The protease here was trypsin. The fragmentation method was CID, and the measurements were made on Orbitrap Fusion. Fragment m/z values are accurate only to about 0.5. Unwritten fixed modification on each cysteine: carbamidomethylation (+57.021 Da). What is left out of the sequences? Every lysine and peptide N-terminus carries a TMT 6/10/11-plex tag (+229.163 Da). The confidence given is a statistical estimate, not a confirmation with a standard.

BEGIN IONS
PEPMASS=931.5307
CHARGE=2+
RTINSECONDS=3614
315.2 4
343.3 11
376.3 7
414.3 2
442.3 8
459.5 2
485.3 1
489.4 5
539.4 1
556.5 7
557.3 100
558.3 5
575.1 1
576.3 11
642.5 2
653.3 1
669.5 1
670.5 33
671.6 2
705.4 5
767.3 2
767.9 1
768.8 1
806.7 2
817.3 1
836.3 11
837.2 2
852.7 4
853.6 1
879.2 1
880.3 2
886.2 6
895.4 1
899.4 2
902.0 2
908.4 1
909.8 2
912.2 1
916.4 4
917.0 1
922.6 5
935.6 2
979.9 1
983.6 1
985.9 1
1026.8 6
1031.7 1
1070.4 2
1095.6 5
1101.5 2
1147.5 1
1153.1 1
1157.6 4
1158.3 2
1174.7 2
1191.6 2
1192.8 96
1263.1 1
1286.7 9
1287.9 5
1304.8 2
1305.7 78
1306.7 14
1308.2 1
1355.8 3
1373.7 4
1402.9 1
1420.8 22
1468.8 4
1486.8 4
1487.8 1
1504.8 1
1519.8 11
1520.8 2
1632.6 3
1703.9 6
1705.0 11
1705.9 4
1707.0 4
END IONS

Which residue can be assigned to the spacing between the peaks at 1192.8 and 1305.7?
The step is 112.9; leucine or isoleucine (L/I) has residue mass 113.1 and matches it.

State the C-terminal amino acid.
Lysine, K.

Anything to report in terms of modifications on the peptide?
No modification to report.

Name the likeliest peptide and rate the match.
LVDLPCVMESLK
How sure: confident
Competing matches: none

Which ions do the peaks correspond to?
315.2 (a1) | 343.3 (b1) | 376.3 (y1) | 442.3 (b2) | 489.4 (y2) | 557.3 (b3) | 576.3 (y3) | 670.5 (b4) | 671.6 (b4 isotope) | 705.4 (y4) | 767.3 (b5) | 836.3 (y5) | 837.2 (y5 isotope) | 922.6 (precursor-H2O++) | 935.6 (y6) | 1026.8 (b7) | 1095.6 (y7) | 1157.6 (b8) | 1192.8 (y8) | 1286.7 (b9) | 1287.9 (b9 isotope) | 1305.7 (y9) | 1306.7 (y9 isotope) | 1355.8 (b10-H2O) | 1373.7 (b10) | 1420.8 (y10) | 1468.8 (b11-H2O) | 1486.8 (b11) | 1487.8 (b11 isotope) | 1519.8 (y11) | 1520.8 (y11 isotope)

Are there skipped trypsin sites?
Count: 0.

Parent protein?
Transcription initiation factor TFIID subunit 7 (TAF7, Q15545), residues 67 to 78.

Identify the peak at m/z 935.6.
The signal at m/z 935.6 corresponds to y6, namely the last 6 residues (VMESLK), charge 1+.

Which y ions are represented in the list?
y1, y2, y3, y4, y5, y6, y7, y8, y9, y10 and y11.